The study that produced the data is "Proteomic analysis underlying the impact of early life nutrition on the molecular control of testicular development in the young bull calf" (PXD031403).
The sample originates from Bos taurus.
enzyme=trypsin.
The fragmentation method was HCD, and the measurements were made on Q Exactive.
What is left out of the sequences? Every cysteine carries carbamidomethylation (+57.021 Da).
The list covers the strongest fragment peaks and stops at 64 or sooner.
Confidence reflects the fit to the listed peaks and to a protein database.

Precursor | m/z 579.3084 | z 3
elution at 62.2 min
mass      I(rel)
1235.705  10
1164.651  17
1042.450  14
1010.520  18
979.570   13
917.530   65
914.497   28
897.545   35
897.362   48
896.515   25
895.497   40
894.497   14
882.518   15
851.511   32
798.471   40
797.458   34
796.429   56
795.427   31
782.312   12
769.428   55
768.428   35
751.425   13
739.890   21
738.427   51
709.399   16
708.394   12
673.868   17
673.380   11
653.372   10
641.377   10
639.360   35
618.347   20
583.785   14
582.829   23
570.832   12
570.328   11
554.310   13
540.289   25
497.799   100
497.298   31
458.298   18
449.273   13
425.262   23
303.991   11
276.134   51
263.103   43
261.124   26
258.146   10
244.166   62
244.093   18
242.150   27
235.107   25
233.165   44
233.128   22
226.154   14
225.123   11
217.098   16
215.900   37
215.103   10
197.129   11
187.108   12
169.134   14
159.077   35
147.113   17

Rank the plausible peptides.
{"SAVDQAGGAQIVVDHLR": "secure, 99%"}

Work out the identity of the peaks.
425.262 y3, 540.289 y4, 639.360 y5, 738.427 y6, 851.511 y7, 979.570 y8, 1164.651 y11, 582.829 y11(2+), 618.347 y12(2+), 739.890 y14(2+), 159.077 b2, 258.146 b3, 673.868 y13-NH3(2+)
Probably mixed in: FDVSSYPTLK (2+), giving 147.113 y1, 263.103 b2, 458.298 y4, 708.394 y6, 795.427 y7, 894.497 y8